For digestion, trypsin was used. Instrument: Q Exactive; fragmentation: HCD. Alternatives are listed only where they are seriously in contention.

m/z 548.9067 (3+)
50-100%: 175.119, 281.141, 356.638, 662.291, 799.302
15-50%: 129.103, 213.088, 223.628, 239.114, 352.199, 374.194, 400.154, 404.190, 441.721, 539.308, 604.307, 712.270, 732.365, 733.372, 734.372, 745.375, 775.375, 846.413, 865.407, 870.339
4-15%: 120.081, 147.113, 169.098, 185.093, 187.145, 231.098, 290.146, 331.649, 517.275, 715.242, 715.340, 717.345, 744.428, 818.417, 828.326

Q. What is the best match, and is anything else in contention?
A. FRDQDLASC[Trioxidation]DRDR
Estimated probability: 90%
Not ruled out: none close

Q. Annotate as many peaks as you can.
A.
- 281.141: y4^2
- 662.291: b5
- 356.638: y5^2
- 799.302: y6
- 175.119: y1
- 223.628: y3^2
- 775.375: b6
- 846.413: b7
- 870.339: y7
- 712.270: y5
- 400.154: y6^2
- 290.146: y2
- 120.081: immonium F
- 331.649: b5^2
- 818.417: a7

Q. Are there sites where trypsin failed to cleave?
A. Missed cleavages: 2; C-terminal to R2 and R11.

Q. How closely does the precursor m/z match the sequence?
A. Expected m/z 548.9059; deviation +1.5 ppm.

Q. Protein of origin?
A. Putative RNA-binding protein Luc7-like 2 (LUC7L2, Q9Y383), residues 340 to 352.